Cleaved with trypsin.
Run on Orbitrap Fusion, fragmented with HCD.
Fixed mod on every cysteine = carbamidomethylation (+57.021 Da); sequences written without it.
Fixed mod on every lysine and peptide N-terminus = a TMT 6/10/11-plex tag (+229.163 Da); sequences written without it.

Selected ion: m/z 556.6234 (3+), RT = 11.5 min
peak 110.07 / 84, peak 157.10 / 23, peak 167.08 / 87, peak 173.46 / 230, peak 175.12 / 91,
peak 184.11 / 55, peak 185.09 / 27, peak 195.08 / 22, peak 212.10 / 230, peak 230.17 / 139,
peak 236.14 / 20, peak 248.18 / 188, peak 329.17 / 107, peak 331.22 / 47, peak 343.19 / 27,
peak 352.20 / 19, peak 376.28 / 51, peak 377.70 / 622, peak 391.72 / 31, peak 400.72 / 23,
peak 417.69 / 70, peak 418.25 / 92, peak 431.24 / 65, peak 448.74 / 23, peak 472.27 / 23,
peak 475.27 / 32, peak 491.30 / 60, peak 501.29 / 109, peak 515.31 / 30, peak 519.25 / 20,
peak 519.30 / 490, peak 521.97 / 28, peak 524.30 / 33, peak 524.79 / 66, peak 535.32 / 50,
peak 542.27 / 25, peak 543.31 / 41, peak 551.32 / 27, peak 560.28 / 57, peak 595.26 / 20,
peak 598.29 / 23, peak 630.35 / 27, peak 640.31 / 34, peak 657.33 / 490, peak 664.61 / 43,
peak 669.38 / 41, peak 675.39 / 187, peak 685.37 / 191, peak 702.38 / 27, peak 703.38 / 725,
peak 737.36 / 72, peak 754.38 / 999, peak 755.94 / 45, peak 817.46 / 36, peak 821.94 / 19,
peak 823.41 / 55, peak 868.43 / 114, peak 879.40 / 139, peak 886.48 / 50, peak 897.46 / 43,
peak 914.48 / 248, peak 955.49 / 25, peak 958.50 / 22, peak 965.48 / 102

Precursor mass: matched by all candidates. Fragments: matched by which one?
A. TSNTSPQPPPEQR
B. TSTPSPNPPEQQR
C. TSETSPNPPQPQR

TSTPSPNPPEQQR, choice B. How many b and y ions match? 3 for A, 14 for B and 3 for C.

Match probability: 0.99
Annotated peaks: 157.10 (int(PS-CO)), 167.08 (int(PS-H2O)), 175.12 (y1), 184.11 (int(PN-CO)), 185.09 (int(PS)), 212.10 (int(PN)), 230.17 (tag ion), 329.17 (y5++), 331.22 (b1), 377.70 (y6++), 418.25 (b2), 431.24 (y3), 491.30 (a3), 501.29 (b3-H2O), 519.30 (b3), 542.27 (y4-H2O), 560.28 (y4), 640.31 (y5-NH3), 657.33 (y5), 675.39 (a5), 685.37 (b5-H2O), 703.38 (b5), 737.36 (y6-NH3), 754.38 (y6), 868.43 (y7), 886.48 (a7), 897.46 (b7-NH3), 914.48 (b7), 965.48 (y8)